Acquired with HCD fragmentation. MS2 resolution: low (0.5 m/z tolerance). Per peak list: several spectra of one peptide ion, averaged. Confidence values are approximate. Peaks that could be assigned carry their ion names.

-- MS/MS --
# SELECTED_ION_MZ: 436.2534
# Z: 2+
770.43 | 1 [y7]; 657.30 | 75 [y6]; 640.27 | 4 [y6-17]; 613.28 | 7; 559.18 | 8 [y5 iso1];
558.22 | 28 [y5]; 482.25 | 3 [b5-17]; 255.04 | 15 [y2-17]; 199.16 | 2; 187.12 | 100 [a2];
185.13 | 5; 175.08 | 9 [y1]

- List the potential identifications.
    TIVANTPR 99%

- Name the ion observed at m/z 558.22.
  At m/z 558.22: y5, corresponding to the last 5 residues (ANTPR), charge 1+.

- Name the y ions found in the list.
  y1, y5, y6 and y7.

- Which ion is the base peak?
  Assignment for m/z 187.12: a2, i.e. the first 2 residues (TI), charge 1+, minus CO.